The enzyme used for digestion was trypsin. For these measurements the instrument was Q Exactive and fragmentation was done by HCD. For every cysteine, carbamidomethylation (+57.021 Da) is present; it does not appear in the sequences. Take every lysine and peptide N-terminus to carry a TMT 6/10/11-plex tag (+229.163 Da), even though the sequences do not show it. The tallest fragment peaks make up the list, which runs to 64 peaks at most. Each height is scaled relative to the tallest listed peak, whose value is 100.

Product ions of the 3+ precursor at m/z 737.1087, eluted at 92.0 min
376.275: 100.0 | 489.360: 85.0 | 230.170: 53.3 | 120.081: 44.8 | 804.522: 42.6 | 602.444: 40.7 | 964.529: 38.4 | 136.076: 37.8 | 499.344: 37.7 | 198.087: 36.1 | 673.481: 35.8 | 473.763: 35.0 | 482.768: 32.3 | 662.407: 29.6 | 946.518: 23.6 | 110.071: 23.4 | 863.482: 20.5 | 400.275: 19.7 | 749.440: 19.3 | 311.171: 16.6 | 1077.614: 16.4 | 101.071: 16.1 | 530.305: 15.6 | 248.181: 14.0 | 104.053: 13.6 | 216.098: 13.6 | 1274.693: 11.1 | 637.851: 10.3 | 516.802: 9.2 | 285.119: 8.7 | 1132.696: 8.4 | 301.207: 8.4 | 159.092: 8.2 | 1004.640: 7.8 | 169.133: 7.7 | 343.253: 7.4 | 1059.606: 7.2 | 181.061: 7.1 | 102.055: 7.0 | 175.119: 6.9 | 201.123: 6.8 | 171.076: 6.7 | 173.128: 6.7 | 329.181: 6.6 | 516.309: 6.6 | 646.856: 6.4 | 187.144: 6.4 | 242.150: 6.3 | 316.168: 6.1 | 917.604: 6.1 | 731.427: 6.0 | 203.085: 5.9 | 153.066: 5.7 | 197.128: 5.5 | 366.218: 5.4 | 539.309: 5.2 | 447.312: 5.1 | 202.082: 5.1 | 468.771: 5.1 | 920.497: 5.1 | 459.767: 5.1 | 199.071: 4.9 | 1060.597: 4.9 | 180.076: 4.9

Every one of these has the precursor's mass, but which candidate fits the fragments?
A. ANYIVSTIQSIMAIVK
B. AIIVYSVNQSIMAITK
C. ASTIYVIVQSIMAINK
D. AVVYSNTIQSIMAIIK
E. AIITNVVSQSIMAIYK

AVVYSNTIQSIMAIIK, candidate D. b and y ions matched in the spectrum: 2 for A, 2 for B, 2 for C, 16 for D and 2 for E.

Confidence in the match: secure, 99%
Marked peaks: 376.275 y1+, 489.360 y2+, 602.444 y3+, 673.481 y4+, 804.522 y5+, 917.604 y6+, 1004.640 y7+, 1132.696 y8+, 301.207 b1+, 400.275 b2+, 499.344 b3+, 662.407 b4+, 749.440 b5+, 863.482 b6+, 964.529 b7+, 1077.614 b8+, 946.518 b7-H2O+, 1059.606 b8-H2O+, 1060.597 b8-NH3+, 1274.693 b10-H2O+, 731.427 precursor-NH3+++, 173.128 int SI-CO, 198.087 int NT-H2O, 201.123 int SI, 202.082 int SN, 203.085 int MA, 216.098 int NT, 242.150 int IQ, 311.171 int NTI-H2O, 316.168 int IMA, 329.181 int NTI, 101.071 imm(Q), 104.053 imm(M), 136.076 imm(Y), 230.170 tag ion